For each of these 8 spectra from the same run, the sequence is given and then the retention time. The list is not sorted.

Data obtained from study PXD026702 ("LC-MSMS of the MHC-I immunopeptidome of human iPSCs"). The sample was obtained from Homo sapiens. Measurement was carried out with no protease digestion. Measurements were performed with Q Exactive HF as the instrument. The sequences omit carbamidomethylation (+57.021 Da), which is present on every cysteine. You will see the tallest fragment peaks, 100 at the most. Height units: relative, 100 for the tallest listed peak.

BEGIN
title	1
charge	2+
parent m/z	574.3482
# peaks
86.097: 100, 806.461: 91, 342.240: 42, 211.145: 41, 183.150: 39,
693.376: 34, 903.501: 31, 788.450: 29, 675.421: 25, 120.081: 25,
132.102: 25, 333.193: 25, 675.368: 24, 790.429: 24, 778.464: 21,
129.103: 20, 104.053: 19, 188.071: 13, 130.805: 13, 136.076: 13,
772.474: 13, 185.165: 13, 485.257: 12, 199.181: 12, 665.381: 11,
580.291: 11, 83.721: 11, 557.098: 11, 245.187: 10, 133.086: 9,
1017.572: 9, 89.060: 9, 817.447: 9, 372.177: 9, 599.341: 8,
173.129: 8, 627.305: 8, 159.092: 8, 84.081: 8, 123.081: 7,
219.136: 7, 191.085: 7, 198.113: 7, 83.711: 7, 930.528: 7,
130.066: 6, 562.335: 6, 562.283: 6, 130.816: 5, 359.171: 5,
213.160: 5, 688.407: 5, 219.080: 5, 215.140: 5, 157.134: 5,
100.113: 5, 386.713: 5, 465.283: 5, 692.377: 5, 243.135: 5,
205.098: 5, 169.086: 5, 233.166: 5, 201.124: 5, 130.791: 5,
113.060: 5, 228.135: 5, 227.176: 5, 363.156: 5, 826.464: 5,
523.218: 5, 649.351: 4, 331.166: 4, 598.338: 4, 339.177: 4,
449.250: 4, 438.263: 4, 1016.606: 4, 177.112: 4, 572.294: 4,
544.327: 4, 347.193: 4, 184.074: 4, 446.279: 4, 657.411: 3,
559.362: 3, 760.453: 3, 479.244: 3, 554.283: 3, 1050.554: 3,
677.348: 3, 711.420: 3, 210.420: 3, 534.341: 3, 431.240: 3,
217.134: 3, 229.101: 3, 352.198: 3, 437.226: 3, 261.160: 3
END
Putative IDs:
1. MPLHTIIPLL (99%)
Marked peaks:
86.10 Imm-L/I
104.05 Imm-M
132.10 y1
227.18 y2-H2O
229.10 b2
245.19 y2
342.24 y3
347.19 b6^2
352.20 internal LHT
449.25 internal PLHT
465.28 internal LHTI
479.24 b4
562.28 b5-H2O
562.34 internal PLHTI
580.29 b5
665.38 a6
675.37 b6-H2O
675.42 internal PLHTII
693.38 b6
778.46 a7
788.45 b7-H2O
806.46 b7
1016.61 b9
Probable second peptide in the scan: MSLEELIKW, 2+, precursor 574.81. Ions: y1 205.10, b2 219.08, y2 333.19, y3 446.28, y4 559.36, y5 688.41, y6 817.45, y7 930.53
Retention time: 96.8 min

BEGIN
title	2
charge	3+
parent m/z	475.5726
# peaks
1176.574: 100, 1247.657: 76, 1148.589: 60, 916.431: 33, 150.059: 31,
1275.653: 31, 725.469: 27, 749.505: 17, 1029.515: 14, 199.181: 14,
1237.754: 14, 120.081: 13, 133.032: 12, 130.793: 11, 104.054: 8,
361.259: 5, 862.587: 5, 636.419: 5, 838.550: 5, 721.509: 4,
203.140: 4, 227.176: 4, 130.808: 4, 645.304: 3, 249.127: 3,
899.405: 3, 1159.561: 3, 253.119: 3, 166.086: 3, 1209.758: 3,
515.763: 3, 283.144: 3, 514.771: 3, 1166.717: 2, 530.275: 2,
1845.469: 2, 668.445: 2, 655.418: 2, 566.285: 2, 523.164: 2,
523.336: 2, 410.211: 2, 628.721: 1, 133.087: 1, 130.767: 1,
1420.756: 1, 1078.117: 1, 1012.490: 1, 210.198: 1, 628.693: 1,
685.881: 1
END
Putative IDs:
1. RMLEDRDLFVM (99%)
Marked peaks:
104.05 Imm-M
120.08 Imm-F
150.06 y1
249.13 y2
530.28 b4
645.30 b5
899.41 b7-NH3
916.43 b7
1012.49 b8-NH3
1029.52 b8
1148.59 a9
1159.56 b9-NH3
1176.57 b9
1247.66 a10
1275.65 b10
Probable second peptide in the scan: LLGPRLVLA, 2+, precursor 476.32. Ions: y2 203.14, b2 227.18, y6 668.45, y7 725.47, b7 749.51, y8 838.55, b8 862.59
Retention time: 74.7 min

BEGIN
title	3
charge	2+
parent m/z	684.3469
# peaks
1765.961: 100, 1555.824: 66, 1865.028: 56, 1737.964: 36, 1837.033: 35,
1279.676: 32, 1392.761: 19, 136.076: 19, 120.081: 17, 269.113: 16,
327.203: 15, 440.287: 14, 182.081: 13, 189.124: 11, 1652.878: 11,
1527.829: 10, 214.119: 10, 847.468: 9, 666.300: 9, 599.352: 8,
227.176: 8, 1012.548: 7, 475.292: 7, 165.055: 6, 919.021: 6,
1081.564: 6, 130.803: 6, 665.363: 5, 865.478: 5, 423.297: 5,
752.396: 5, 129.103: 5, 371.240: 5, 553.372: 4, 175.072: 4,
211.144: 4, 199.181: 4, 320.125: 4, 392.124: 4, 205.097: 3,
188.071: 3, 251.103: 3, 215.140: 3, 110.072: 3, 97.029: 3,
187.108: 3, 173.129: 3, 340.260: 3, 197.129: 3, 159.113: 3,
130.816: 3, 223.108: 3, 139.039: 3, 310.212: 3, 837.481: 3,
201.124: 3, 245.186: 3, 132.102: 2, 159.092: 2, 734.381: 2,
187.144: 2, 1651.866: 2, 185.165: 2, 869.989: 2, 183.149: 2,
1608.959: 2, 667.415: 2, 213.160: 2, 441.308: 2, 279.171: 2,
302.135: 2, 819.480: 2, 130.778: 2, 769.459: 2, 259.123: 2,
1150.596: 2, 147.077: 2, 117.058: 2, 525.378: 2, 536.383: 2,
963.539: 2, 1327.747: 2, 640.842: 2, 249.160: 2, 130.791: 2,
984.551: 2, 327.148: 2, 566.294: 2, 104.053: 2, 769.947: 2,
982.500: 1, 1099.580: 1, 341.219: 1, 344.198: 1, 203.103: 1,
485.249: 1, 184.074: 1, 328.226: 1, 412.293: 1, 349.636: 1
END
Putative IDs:
1. VSDILHSIFSSY (99%)
Marked peaks:
110.07 Imm-H
120.08 Imm-F
136.08 Imm-Y
159.11 a2
182.08 y1
187.11 b2
251.10 y2-H2O
269.11 y2
302.14 b3
665.36 b6
734.38 b7-H2O
752.40 b7
837.48 a8
847.47 b8-H2O
865.48 b8
984.55 a9
1012.55 b9
1081.56 b10-H2O
1099.58 b10
Retention time: 90.2 min

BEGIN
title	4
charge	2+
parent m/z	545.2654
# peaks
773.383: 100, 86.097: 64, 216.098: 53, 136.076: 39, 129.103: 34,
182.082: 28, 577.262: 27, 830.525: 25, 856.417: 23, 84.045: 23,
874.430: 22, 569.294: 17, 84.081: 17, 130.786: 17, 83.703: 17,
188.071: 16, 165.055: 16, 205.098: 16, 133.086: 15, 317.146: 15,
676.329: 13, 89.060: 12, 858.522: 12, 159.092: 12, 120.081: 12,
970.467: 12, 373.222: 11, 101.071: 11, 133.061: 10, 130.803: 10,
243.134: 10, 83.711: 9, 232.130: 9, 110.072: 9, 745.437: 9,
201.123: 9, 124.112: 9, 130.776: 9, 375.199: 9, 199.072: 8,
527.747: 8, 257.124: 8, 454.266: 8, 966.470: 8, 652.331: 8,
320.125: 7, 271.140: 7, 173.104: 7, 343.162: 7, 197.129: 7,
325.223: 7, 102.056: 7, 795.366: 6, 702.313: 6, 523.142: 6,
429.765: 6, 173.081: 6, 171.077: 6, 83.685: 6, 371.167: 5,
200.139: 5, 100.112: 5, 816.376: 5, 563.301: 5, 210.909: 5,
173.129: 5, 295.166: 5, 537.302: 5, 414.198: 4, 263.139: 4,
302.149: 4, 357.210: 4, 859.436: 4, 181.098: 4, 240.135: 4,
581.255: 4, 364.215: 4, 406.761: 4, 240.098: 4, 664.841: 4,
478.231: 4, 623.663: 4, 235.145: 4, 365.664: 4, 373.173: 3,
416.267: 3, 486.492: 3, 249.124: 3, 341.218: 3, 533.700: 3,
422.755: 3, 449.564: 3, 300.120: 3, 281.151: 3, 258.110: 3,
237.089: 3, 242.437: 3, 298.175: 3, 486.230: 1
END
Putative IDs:
1. TNTPVKEDW (99%)
Marked peaks:
84.05 Imm-E-H2O
84.08 Imm-K-NH3
102.06 Imm-E
159.09 Imm-W
199.07 b2-NH3
205.10 y1
216.10 b2
298.18 internal TPV
300.12 b3-NH3
317.15 b3
320.13 y2
325.22 internal PVK
373.17 internal KED
414.20 b4
454.27 internal PVKE
486.23 y8-NH3^2
569.29 internal PVKED
577.26 y4
676.33 y5
773.38 y6
856.42 y7-H2O
874.43 y7
970.47 y8-H2O
Retention time: 46.4 min

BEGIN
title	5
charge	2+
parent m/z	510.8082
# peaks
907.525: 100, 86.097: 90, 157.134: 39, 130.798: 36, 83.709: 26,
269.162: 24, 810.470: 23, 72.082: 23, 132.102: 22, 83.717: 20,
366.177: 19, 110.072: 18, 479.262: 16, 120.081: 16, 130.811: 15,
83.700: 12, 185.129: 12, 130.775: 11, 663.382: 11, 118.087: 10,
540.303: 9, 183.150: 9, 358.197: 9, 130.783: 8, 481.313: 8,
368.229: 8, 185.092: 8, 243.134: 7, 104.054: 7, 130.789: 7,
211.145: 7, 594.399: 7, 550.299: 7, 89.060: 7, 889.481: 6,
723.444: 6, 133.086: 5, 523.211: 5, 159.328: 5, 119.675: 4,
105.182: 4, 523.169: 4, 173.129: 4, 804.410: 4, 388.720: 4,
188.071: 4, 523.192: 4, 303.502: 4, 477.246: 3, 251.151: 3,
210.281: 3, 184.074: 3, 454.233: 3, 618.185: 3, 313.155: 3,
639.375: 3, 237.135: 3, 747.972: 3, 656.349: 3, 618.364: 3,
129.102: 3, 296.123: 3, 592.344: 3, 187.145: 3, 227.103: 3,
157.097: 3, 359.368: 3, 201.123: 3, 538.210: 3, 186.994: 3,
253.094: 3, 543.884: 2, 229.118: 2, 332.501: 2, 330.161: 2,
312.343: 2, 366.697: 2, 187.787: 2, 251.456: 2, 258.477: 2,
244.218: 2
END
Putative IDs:
1. LPSELIVHI (99%)
Marked peaks:
72.08 Imm-V
86.10 Imm-L/I
110.07 Imm-H
132.10 y1
157.10 internal PS-CO
183.15 a2
185.09 internal PS
211.15 b2
237.14 internal VH
243.13 internal EL
251.15 y2-H2O
269.16 y2
368.23 y3
481.31 y4
540.30 b5
594.40 y5
639.38 internal PSELIV
723.44 y6
810.47 y7
907.53 y8
Retention time: 78.0 min

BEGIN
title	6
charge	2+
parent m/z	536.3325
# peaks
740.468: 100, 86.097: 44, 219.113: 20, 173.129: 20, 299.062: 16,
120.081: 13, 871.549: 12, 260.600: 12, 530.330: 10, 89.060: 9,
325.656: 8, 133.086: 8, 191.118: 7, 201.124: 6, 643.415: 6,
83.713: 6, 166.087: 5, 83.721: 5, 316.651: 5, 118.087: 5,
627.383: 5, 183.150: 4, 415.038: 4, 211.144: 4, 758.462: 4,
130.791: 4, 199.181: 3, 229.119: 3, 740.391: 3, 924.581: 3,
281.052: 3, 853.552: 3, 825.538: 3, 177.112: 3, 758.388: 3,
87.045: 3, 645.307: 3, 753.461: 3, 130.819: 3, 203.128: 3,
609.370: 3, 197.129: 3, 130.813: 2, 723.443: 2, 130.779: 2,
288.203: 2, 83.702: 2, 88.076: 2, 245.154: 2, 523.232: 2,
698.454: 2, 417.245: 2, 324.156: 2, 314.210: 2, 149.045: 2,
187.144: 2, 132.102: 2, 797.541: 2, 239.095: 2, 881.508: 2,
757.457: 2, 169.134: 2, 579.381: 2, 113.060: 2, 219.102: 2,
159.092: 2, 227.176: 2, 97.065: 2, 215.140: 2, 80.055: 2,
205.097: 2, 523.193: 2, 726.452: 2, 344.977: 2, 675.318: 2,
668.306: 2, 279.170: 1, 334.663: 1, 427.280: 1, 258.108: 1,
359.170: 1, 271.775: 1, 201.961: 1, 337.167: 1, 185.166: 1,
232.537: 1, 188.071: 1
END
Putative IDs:
1. FAIPLIERL (99%)
Marked peaks:
86.10 Imm-L/I
120.08 Imm-F
132.10 y1
183.15 internal IP-CO
191.12 a2
199.18 internal LI-CO
211.14 internal IP
219.11 b2
227.18 internal LI
288.20 y2
417.25 y3
427.28 y7^2
530.33 y4
609.37 internal PLIER
643.42 y5
723.44 y6-NH3
740.47 y6
853.55 y7
924.58 y8
Retention time: 93.0 min

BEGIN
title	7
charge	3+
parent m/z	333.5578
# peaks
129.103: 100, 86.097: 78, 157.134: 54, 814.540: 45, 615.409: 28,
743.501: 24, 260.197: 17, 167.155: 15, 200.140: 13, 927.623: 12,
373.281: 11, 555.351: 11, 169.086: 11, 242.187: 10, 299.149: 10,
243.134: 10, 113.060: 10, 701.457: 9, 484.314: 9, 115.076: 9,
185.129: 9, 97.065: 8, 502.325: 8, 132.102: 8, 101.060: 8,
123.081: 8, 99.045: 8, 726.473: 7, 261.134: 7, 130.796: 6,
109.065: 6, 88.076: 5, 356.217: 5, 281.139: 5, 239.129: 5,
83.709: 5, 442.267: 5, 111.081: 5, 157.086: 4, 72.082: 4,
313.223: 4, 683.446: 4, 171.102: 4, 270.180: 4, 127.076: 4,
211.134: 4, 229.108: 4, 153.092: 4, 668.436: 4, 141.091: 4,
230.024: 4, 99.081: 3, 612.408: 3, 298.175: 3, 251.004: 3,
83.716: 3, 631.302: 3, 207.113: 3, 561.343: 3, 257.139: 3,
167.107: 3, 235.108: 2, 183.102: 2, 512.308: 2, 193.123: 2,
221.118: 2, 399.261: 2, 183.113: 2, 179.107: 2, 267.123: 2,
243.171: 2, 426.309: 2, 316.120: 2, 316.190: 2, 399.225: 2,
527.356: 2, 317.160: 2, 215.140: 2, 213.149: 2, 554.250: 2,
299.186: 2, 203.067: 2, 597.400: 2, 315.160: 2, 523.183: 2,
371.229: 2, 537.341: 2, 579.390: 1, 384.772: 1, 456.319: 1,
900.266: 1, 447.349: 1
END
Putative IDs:
1. ALAKIEIKL (99%)
Marked peaks:
86.10 Imm-L/I
132.10 y1
157.13 a2
185.13 b2
200.14 internal AK
215.14 internal IE-CO
242.19 y2-H2O
243.13 internal IE
243.17 y2-NH3
260.20 y2
313.22 internal LAK
356.22 internal IEI
371.23 internal KIE
373.28 y3
399.26 y7-NH3^2
426.31 internal LAKI
442.27 internal AKIE
484.31 y4-H2O
502.33 y4
597.40 y5-H2O
615.41 y5
726.47 y6-NH3
743.50 y6
814.54 y7
927.62 y8
Retention time: 68.5 min

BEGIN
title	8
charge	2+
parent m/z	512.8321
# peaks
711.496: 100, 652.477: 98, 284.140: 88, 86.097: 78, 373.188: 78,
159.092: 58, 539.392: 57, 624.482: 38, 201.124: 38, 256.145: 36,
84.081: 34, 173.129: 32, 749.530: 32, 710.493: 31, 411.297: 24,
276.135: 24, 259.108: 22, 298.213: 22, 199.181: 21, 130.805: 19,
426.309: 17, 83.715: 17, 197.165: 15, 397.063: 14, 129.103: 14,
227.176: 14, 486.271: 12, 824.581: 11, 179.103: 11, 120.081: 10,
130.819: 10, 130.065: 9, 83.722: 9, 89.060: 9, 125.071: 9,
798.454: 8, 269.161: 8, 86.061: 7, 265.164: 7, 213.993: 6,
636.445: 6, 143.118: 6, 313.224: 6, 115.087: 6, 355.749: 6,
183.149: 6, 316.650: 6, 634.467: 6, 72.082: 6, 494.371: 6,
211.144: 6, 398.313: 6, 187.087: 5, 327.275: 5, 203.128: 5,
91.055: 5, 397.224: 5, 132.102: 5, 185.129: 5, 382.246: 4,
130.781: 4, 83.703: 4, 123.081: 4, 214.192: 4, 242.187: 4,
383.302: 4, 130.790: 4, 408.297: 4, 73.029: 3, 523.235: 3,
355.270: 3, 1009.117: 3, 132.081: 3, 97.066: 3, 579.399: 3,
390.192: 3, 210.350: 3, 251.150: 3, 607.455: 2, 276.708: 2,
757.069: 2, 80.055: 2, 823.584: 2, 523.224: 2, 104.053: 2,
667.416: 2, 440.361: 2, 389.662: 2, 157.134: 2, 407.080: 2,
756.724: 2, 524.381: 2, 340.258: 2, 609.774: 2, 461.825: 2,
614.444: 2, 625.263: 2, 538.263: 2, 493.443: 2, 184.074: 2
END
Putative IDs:
1. KLALLLPWA (99%)
Marked peaks:
84.08 Imm-K-NH3
86.10 Imm-L/I
159.09 Imm-W
214.19 a2
242.19 b2
276.14 y2
298.21 internal LAL
313.22 b3
340.26 internal LLL
373.19 y3
397.22 internal LPW
398.31 a4
408.30 b4-H2O
411.30 internal LALL
426.31 b4
486.27 y4
539.39 b5
624.48 a6
634.47 b6-H2O
652.48 b6
749.53 b7
Retention time: 97.9 min